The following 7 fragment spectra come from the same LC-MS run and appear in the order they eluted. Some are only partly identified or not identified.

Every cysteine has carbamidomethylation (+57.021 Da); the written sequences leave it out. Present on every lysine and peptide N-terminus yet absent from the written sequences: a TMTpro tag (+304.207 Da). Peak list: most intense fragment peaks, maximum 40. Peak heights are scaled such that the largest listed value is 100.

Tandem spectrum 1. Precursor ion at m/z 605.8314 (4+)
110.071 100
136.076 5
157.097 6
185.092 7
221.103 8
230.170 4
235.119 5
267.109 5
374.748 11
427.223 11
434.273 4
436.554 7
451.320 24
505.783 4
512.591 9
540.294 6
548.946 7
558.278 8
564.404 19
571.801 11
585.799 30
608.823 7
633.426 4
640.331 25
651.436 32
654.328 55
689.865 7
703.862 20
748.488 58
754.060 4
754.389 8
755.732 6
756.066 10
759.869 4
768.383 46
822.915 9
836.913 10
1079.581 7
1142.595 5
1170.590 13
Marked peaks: y1 +K (451.320), y2 +L (564.404), y3 +S (651.436), y4 +P (748.488), y4++ (374.748), b6++ (505.783), b7 +C (1170.590), b7++ (585.799), b8++ +H (654.328), b8+++ (436.554), b9++ +V (703.862), b10++ +E (768.383), b10+++ (512.591), b11++ +H (836.913), b11+++ (558.278), y3-H2O (633.426), y5-H2O++ (434.273), b10-NH3++ (759.869), a7 (1142.595), internal PS-CO (157.097), internal PS (185.092), internal HP (235.119), internal EH (267.109), immonium H (110.071), immonium Y (136.076)
Possible peptides:
#1 RGEVYTCHVEHPSLK, probability 99%
Theoretical neutral mass: 2419.2927 Da
Precursor mass error: +1.5 ppm
Backbone bonds with an ion: 9 of 14

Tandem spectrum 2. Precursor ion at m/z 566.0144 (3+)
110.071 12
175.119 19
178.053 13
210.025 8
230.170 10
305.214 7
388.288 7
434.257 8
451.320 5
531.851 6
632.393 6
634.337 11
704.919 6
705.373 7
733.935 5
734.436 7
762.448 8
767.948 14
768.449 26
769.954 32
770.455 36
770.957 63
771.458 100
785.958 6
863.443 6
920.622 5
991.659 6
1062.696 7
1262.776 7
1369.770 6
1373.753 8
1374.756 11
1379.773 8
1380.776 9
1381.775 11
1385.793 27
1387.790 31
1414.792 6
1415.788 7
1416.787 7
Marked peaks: y1 +R (175.119), y5 (920.622), y6 +A (991.659), y7 +A (1062.696), y7++ (531.851), y9 +AE (1262.776), b1 +E (434.257), b3 +AE (634.337), b4 +A (705.373), b6 +AS (863.443), b8++ +IK (704.919), intact tag (305.214)
Possible peptides:
#1 EAEAASIKIR, probability 99%
Theoretical neutral mass: 1695.0176 Da
Precursor mass error: +2.2 ppm
Backbone bonds with an ion: 7 of 9
Source protein: Vinculin (Vcl, Q64727)
Position in protein: 1040-1049

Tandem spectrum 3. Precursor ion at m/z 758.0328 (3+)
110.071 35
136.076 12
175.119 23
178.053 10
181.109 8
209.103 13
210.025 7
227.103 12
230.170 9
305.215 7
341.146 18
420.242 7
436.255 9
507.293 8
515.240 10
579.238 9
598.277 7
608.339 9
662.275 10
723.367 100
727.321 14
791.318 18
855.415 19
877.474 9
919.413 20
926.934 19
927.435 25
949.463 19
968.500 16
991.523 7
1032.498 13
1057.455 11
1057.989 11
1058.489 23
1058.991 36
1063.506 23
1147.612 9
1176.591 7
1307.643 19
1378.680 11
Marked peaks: y1 +R (175.119), y8 (1057.455), y15++ (926.934), b1 +D (420.242), immonium Y (136.076), intact tag (305.215), y15++ 13C (927.435)
Possible peptides:
#1 DWVAPRADCGCTYQLR, probability 60%
#2 anything else, probability 40%

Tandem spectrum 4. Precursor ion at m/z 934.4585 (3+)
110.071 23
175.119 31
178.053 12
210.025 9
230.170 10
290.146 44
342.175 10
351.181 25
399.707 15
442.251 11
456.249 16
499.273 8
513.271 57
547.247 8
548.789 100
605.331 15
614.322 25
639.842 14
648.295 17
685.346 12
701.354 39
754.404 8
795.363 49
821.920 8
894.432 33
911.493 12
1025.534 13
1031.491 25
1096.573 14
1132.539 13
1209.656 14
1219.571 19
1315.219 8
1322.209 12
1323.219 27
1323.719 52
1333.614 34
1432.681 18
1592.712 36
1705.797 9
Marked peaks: y1 +R (175.119), y2 +D (290.146), y5 +AAD (547.247), y6 +T (648.295), y7 +F (795.363), y8 +V (894.432), y9 +H (1031.491), y10 +T (1132.539), y11 +S (1219.571), y12 +N (1333.614), y13 +V (1432.681), y14 +C (1592.712), y15 +I (1705.797), b3 +GHD (614.322), b4 +S (701.354), b4++ (351.181), b5++ +P (399.707), b6 +I (911.493), b6++ (456.249), b7 +N (1025.534), b7++ (513.271), b8 +A (1096.573), b8++ (548.789), b9 +I (1209.656), b9++ (605.331), b10++ +C (685.346), b4-H2O++ (342.175), immonium H (110.071)
Possible peptides:
#1 GHDSPINAICVNSTHVFTAADDR, probability 99%
Theoretical neutral mass: 2800.3523 Da
Precursor mass error: +0.5 ppm
Backbone bonds with an ion: 18 of 22
Source protein: Kinesin-like protein KIF21A (Kif21a, Q9QXL2)
Position in protein: 1622-1644

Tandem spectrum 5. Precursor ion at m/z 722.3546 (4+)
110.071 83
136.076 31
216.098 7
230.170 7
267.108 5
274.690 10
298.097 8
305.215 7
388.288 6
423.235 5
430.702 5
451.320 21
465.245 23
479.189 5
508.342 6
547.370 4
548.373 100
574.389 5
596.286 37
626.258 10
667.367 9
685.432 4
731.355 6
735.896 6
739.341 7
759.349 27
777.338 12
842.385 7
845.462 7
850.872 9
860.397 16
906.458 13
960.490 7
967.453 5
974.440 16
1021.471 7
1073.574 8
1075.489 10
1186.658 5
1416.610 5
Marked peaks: y1 +K (451.320), y2 +P (548.373), y2++ (274.690), y3 +H (685.432), y4 +C (845.462), y4++ (423.235), y5 +D (960.490), y6 +L (1073.574), y7 +I (1186.658), y8++ +F (667.367), y9++ +H (735.896), y12++ +PDE (906.458), b1 +C (465.245), b2 +M (596.286), b3 +Y (759.349), b4 +T (860.397), b5 +N (974.440), b6 +T (1075.489), b9 +PDE (1416.610), b10++ +H (777.338), b11++ +F (850.872), b14++ +ILD (1021.471), b4-H2O (842.385), a3 (731.355), internal TN (216.098), internal EH (267.108), internal CH (298.097), internal PDEH (479.189), internal PDEHF (626.258), internal PDEHFI (739.341), immonium H (110.071), immonium Y (136.076), intact tag (305.215)
Possible peptides:
#1 CMYTNTPDEHFILDCHPK, probability 99%
Theoretical neutral mass: 2885.3796 Da
Precursor mass error: +3.4 ppm
Backbone bonds with an ion: 15 of 17
Source protein: Peroxisomal sarcosine oxidase (Pipox, Q9D826)
Position in protein: 319-336

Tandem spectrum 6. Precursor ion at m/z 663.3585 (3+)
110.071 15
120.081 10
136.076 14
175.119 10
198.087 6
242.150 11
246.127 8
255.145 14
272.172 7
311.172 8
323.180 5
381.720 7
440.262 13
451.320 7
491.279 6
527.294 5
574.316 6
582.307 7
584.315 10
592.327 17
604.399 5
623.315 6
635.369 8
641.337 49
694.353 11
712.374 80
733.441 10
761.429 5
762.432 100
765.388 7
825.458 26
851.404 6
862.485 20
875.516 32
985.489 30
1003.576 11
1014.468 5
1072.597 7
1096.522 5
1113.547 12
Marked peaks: y1 +R (175.119), y2 +P (272.172), y4 +PA (440.262), y5 +S (527.294), y6 +G (584.315), y7 +G (641.337), y8 +A (712.374), y9 +I (825.458), y10 +C (985.489), y11 +Q (1113.547), b2 +GE (491.279), b3 +T (592.327), b5 +AV (762.432), b6 +L (875.516), b7 +Q (1003.576), y2-NH3 (255.145), y11-NH3 (1096.522), b3-H2O (574.316), internal LQ (242.150)
Possible peptides:
#1 GETAVLQCIAGGSPAPR, probability 99%
Theoretical neutral mass: 1987.0482 Da
Precursor mass error: +2.8 ppm
Backbone bonds with an ion: 13 of 16
Source protein: Leucine-rich repeats and immunoglobulin-like domains protein 2 (Lrig2, Q52KR2)
Position in protein: 709-725

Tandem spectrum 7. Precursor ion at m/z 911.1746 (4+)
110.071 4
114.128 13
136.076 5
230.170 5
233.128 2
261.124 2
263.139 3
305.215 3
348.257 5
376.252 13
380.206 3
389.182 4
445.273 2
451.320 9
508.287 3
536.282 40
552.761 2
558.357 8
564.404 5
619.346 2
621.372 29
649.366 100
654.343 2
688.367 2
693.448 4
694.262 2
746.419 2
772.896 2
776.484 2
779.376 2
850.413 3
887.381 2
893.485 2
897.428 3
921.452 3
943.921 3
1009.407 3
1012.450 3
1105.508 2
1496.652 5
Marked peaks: y1 +K (451.320), y2 +L (564.404), y3 +E (693.448), b3 +FSD (654.343), b6 +EGG (897.428), b13++ (943.921), b14++ +H (1012.450), b19+++ (887.381), y4-CH4SO (776.484), immonium H (110.071), immonium Y (136.076), intact tag (305.215)
Possible peptides:
#1 FSDEGGYTCFFRDHSYQEEAAM[Oxidation]ELK, probability 90%
Theoretical neutral mass: 3640.6736 Da
Precursor mass error: -1.2 ppm
Backbone bonds with an ion: 8 of 24
Source protein: Myelin-oligodendrocyte glycoprotein (Mog, Q61885)
Position in protein: 118-142

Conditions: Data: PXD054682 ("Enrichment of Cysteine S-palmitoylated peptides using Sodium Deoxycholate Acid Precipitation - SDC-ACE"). Organisms in this study: Acyrthosiphon pisum and Mus musculus. Carbonate membrane enrichment, NEM blocking of free cysteines, Lys-C/trypsin digestion, TMTpro labelling, SDC acid precipitation, DTT de-palmitoylation and iodoacetamide alkylation, high-pH RP fractionation into 20 fractions; nanoLC C18, Orbitrap Exploris 480, HCD. The sample: material: tissue membrane protein fraction (pooled TMT mix of six tissues); tmt channels: kidney, heart, brain, liver, brown adipose tissue, white adipose tissue (2 replicates each), tissue mixture; extract: SDC-ACE enriched de-palmitoylated peptides; method: TMTpro labelling, high pH RP fractionation, Orbitrap Exploris 480, HCD; fraction: high pH fraction 04. Digestion was done with trypsin. Spectra were acquired by HCD fragmentation.